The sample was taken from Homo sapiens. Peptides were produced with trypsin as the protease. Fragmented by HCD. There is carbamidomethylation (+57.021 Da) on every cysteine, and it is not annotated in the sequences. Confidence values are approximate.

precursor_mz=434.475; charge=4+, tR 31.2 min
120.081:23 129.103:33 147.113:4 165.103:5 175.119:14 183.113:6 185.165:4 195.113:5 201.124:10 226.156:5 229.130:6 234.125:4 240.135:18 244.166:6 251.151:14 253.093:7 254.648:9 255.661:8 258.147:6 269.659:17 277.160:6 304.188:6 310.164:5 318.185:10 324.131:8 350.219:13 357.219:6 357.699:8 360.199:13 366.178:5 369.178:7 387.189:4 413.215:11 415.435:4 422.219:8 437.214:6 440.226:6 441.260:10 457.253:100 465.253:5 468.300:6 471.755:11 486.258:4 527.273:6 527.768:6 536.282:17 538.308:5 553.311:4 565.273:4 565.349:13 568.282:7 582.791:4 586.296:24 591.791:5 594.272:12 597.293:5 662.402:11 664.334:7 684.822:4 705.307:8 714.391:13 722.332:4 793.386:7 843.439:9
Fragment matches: 175.119 = y1, 360.199 = y3, 457.253 = y4, 229.130 = y4++, 586.296 = y5, 714.391 = y6, 357.699 = y6++, 843.439 = y7, 422.219 = y7++, 471.755 = y8++, 350.219 = b3, 536.282 = b5, 793.386 = b7, 440.226 = y4-NH3, 568.282 = y5-H2O, 413.215 = y7-H2O++, 527.273 = y9-H2O++, 527.768 = y9-NH3++, 591.791 = y10-NH3++, 684.822 = y12-NH3++, 185.165 = a2, 240.135 = internal EK-H2O, 251.151 = internal LH, 253.093 = internal HN[+0.9840], 258.147 = internal EK, 324.131 = internal HN[+0.9840]A, 366.178 = internal LHN[+0.9840], 369.178 = internal EKE-H2O, 387.189 = internal EKE, 437.214 = internal LHN[+0.9840]A, 486.258 = internal EVEK
Best hit: VLHN[+0.9840]AQEVEKEPGQR
ID confidence: probable, 85%
Could also be: VLHNAQ[+0.9840]EVEKEPGQR - unlikely, 10%
Modifications: deamidation on N4; Elemental formula: C73H119N23O26; Share of listed intensity explained: 58%; Taxon: Homo sapiens; Observed mass: 1733.871 Da